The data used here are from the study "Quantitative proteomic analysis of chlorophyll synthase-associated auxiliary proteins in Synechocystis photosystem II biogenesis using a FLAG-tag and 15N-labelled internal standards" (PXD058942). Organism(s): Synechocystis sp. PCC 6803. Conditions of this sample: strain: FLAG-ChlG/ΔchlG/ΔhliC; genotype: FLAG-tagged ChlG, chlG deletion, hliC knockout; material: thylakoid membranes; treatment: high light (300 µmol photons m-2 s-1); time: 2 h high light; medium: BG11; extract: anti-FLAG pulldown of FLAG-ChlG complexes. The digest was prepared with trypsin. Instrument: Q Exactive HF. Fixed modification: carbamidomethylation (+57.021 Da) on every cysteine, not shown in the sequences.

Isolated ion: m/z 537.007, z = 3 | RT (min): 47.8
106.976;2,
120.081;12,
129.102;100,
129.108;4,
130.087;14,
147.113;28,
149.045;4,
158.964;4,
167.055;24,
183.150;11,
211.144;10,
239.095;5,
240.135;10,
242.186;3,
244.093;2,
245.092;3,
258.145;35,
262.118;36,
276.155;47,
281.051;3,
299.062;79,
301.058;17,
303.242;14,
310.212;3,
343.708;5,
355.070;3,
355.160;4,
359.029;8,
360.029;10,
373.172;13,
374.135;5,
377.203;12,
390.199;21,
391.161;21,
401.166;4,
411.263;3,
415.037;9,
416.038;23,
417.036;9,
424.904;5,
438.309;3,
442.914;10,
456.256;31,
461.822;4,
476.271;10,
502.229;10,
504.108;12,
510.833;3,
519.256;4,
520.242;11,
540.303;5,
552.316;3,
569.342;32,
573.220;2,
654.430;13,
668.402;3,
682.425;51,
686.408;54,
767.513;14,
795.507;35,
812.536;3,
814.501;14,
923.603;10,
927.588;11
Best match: RLADLIIKPIVTEK, 0.99
PTMs: none
Chemical formula: C74H133N19O20
Intensity explained: 58%
Bond coverage: 10 of 13
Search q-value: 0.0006
Order taken from the database: R1-D4
Assigned peaks:
106.976;2 [none],
120.081;12 [none],
129.102;100 [y1-H2O],
129.108;4 [none],
130.087;14 [y1-NH3],
147.113;28 [y1],
149.045;4 [none],
158.964;4 [none],
167.055;24 [none],
183.150;11 [internal-PI-CO],
211.144;10 [internal-PI],
239.095;5 [none],
240.135;10 [none],
242.186;3 [internal-IK],
244.093;2 [none],
245.092;3 [none],
258.145;35 [y2-H2O],
262.118;36 [none],
276.155;47 [y2],
281.051;3 [none],
299.062;79 [none],
301.058;17 [none],
303.242;14 [none],
310.212;3 [internal-PIV],
343.708;5 [y6++],
355.070;3 [none],
355.160;4 [none],
359.029;8 [none],
360.029;10 [none],
373.172;13 [none],
374.135;5 [none],
377.203;12 [y3],
390.199;21 [none],
391.161;21 [none],
401.166;4 [none],
411.263;3 [internal-PIVT],
415.037;9 [none],
416.038;23 [none],
417.036;9 [none],
424.904;5 [none],
438.309;3 [internal-KPIV],
442.914;10 [none],
456.256;31 [b4],
461.822;4 [none],
476.271;10 [y4],
502.229;10 [none],
504.108;12 [none],
510.833;3 [b9++],
519.256;4 [none],
520.242;11 [none],
540.303;5 [internal-PIVTE],
552.316;3 [b5-NH3],
569.342;32 [b5],
573.220;2 [none],
654.430;13 [a6],
668.402;3 [y6-H2O],
682.425;51 [b6],
686.408;54 [y6],
767.513;14 [a7],
795.507;35 [b7],
812.536;3 [none],
814.501;14 [y7],
923.603;10 [b8],
927.588;11 [y8]